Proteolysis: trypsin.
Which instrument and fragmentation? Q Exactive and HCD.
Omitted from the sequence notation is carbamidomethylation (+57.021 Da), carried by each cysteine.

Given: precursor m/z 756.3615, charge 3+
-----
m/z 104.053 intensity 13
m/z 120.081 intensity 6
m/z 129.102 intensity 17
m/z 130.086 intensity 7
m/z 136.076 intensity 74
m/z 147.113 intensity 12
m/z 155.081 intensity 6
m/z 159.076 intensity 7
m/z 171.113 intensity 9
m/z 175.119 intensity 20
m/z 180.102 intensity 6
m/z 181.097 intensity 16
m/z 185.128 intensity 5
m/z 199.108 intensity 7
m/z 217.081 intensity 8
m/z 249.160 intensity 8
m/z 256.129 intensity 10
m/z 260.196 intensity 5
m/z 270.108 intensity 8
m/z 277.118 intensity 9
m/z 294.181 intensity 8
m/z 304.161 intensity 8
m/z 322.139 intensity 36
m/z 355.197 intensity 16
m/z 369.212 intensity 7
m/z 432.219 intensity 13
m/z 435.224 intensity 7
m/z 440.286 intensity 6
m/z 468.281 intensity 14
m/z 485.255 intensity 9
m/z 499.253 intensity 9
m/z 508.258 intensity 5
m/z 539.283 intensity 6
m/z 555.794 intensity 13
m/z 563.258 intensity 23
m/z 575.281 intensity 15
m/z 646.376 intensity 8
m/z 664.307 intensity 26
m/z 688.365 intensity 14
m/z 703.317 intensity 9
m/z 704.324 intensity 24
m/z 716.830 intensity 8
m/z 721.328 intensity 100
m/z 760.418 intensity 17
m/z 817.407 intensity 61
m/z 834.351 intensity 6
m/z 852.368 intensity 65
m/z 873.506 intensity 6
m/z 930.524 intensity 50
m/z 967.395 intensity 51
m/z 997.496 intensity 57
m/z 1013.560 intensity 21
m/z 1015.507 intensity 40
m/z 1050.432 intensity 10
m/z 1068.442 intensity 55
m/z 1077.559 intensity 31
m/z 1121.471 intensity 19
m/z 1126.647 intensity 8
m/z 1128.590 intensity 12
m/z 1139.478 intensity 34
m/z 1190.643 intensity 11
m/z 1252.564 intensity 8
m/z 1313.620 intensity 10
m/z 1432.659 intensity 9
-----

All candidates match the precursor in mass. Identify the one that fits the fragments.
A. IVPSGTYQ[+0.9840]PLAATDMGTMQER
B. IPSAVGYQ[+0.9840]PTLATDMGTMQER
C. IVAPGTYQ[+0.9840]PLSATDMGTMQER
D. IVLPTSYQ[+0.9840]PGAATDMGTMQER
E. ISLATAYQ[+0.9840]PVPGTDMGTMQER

IPSAVGYQ[+0.9840]PTLATDMGTMQER, labeled B.

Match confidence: confident, 98%
Interpreted peaks: 104.053 is immonium M, 136.076 is immonium Y, 159.076 is int SA, 171.113 is int AV, 175.119 is y1, 181.097 is int PT-H2O, 185.128 is int LA, 199.108 is int PT, 217.081 is int TD, 256.129 is int PSA, 304.161 is y2, 355.197 is int PSAV, 369.212 is b4, 432.219 is y3, 440.286 is a5, 468.281 is b5, 563.258 is y4, 575.281 is int PSAVGY, 664.307 is y5, 688.365 is b7, 703.317 is y6-H2O, 716.830 is y13-H2O²⁺, 721.328 is y6, 817.407 is b8, 834.351 is y7-H2O, 852.368 is y7, 967.395 is y8, 997.496 is b10-H2O, 1015.507 is b10, 1050.432 is y9-H2O, 1068.442 is y9, 1121.471 is y10-H2O, 1128.590 is b11, 1139.478 is y10, 1252.564 is y11, 1432.659 is y13-H2O